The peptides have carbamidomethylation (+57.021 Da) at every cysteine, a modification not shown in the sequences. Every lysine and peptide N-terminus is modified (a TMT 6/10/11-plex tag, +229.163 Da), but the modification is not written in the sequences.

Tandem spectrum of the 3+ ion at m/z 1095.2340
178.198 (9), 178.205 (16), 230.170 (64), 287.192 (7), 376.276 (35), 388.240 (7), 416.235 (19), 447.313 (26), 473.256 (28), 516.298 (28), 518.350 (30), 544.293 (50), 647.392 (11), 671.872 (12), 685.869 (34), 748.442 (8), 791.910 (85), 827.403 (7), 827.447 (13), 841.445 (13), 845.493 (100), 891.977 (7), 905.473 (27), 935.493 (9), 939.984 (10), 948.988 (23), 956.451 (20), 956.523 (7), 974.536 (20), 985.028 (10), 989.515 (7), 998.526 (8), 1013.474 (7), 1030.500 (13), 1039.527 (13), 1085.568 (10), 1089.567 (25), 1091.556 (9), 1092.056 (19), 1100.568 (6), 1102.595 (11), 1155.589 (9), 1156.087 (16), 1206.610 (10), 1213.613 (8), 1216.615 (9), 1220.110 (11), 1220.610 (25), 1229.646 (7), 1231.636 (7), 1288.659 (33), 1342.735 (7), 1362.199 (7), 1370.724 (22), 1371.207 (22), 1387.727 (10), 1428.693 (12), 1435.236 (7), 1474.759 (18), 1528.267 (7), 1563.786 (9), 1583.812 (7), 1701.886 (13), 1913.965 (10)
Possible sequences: {"GEGAPGEEGKPDVQSVGEQEPTEAAK": 0.99}
Modifications: only the fixed ones | Formula: C131[13C]12H230N33[15N]3O51 | Monoisotopic mass: 3282.6824 Da | Error: -0.7 ppm | Share of listed intensity explained: 83% | Cleavages seen: 22 of 25 | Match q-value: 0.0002 | Source protein: Zinc finger CCCH domain-containing protein 18 (Zc3h18, Q0P678) | Protein positions: 155-180 | Taxon: Mus musculus | Precursor neutral mass: 3282.680 Da | Order not shown by the fragments: P5-E7, P11-D12
Fragment ions:
| m/z | ion |
|---|---|
| 230.170 | whole tag |
| 287.192 | b1 |
| 376.276 | y1 |
| 388.240 | a2 |
| 416.235 | b2 |
| 447.313 | y2 |
| 473.256 | b3 |
| 516.298 | a4 |
| 518.350 | y3 |
| 544.293 | b4 |
| 647.392 | y4 |
| 685.869 | b10²⁺ |
| 748.442 | y5 |
| 791.910 | b12²⁺ |
| 827.403 | b7 |
| 827.447 | internal-PGEEGK |
| 841.445 | b13²⁺ |
| 845.493 | y6 |
| 905.473 | b14²⁺ |
| 939.984 | b15-H2O²⁺ |
| 948.988 | b15²⁺ |
| 956.451 | b8 |
| 956.523 | y7-H2O |
| 974.536 | y7 |
| 989.515 | b16-H2O²⁺ |
| 998.526 | b16²⁺ |
| 1013.474 | b9 |
| 1085.568 | y8-NH3 |
| 1089.567 | p-NH3³⁺ |
| 1091.556 | b18²⁺ |
| 1092.056 | b18²⁺ 13C |
| 1102.595 | y8 |
| 1155.589 | b19²⁺ |
| 1156.087 | b19²⁺ 13C |
| 1220.110 | b20²⁺ |
| 1220.610 | b20²⁺ 13C |
| 1231.636 | y9 |
| 1288.659 | y10 |
| 1342.735 | a10 |
| 1362.199 | y22-NH3²⁺ |
| 1370.724 | b10 |
| 1387.727 | y11 |
| 1474.759 | y12 |
| 1701.886 | y14 |
| 1913.965 | y16 |

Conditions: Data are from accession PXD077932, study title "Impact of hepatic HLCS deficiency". Source organism: Mus musculus. enzyme=trypsin. The spectra come from Orbitrap Fusion Lumos, and fragmentation was by HCD.